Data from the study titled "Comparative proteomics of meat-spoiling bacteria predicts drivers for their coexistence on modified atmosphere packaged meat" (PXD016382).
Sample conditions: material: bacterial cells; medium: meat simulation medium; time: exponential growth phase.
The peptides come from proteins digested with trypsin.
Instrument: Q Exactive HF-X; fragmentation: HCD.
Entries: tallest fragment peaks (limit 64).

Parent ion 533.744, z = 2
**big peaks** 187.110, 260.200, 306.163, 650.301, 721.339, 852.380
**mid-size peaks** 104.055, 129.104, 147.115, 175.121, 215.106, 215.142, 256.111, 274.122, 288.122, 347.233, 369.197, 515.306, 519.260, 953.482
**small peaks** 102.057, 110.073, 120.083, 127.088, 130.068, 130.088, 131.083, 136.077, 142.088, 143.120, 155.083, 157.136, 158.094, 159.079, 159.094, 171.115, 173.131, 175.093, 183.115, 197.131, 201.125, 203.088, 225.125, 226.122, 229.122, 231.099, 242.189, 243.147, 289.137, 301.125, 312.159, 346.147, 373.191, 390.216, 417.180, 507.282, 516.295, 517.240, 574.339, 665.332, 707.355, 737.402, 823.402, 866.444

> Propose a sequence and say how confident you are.
DVMAMENTR [99%]

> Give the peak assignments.
175.121  y1
390.216  y3
519.260  y4
650.301  y5
721.339  y6
852.380  y7
215.106  b2
346.147  b3
158.094  y1-NH3
373.191  y3-NH3
187.110  a2
102.057  imm. E
104.055  imm. M

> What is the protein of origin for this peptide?
Recombination protein RecR (recR, A0AB35G1A2, Leuconostoc gelidum), residues 92 to 100 (not unique: other genes encoding it, 1).

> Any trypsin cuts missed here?
None.